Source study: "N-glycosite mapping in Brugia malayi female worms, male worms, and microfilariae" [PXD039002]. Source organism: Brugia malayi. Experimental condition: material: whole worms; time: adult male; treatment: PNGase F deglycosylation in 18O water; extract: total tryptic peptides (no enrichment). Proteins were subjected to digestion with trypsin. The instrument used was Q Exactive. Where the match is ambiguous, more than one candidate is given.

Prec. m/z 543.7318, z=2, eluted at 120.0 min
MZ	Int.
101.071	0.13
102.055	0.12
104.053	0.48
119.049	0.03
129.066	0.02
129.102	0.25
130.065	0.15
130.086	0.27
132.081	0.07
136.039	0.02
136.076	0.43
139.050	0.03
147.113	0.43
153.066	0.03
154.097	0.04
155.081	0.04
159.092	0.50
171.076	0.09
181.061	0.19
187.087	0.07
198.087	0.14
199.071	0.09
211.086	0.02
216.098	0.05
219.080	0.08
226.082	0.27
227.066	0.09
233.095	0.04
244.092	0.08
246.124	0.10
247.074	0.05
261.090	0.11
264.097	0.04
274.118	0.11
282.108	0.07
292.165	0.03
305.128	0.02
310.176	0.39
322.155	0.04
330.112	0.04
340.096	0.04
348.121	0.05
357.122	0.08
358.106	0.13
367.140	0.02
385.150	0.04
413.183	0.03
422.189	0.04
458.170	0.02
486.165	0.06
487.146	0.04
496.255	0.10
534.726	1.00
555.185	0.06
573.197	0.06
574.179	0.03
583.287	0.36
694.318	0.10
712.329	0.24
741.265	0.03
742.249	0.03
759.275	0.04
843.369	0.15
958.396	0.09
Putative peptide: QDMESWYK - 99%
Molecular formula: C48H67N11O16S
Mass error: +0.2 ppm
Source protein: BMA-IFB-1, isoform b (bma-ifb-1, A0A0J9XVJ6)
Position in protein: 309-316
Matched peaks: 101.071 is a(1), 102.055 is imm(E), 104.053 is imm(M), 129.102 is y(1)-H2O, 130.086 is y(1)-NH3, 136.076 is imm(Y), 147.113 is y(1), 159.092 is imm(W), 216.098 is a(2), 219.080 is int. DM-CO, 226.082 is b(2)-H2O, 227.066 is b(2)-NH3, 233.095 is int. ME-CO, 244.092 is b(2), 246.124 is int. SW-CO, 247.074 is int. DM, 261.090 is int. ME, 274.118 is int. SW, 292.165 is y(2)-H2O, 310.176 is y(2), 330.112 is int. MES-H2O, 348.121 is int. MES, 357.122 is b(3)-H2O, 358.106 is b(3)-NH3, 413.183 is y(6)-H2O++, 422.189 is y(6)++, 486.165 is b(4)-H2O, 487.146 is b(4)-NH3, 496.255 is y(3), 534.726 is precursor-H2O++, 573.197 is b(5)-H2O, 574.179 is b(5)-NH3, 583.287 is y(4), 694.318 is y(5)-H2O, 712.329 is y(5), 759.275 is b(6)-H2O, 843.369 is y(6), 958.396 is y(7)